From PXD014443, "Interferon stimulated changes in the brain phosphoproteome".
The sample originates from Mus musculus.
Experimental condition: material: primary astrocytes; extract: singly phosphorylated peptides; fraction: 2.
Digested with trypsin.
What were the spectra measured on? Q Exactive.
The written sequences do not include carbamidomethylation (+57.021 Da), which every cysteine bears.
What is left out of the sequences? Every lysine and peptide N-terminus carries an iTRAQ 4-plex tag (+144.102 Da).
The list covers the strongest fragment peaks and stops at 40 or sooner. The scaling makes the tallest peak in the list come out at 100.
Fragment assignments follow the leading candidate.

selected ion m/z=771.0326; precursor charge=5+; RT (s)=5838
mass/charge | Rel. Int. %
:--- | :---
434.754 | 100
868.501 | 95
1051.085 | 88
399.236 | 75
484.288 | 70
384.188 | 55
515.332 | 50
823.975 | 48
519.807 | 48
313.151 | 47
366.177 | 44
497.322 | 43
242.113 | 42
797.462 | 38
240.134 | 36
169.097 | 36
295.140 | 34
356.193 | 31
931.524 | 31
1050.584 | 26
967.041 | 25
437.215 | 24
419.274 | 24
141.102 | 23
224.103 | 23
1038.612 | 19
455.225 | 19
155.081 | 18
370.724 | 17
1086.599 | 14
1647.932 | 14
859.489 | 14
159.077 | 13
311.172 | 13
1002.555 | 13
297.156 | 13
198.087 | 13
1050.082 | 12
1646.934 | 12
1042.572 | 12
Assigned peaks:
1647.932 y11
515.332 b4
797.462 b8
868.501 b9 +A
1038.612 b11 +VA
1042.572 y17-H2O 2+
497.322 b4-H2O
Suggested sequence: LASVPAGGAVAVSAAPGSAAPAAGSAPAAAEEKKDEK
Estimated confidence: tentative
Measured neutral mass: 3850.127 Da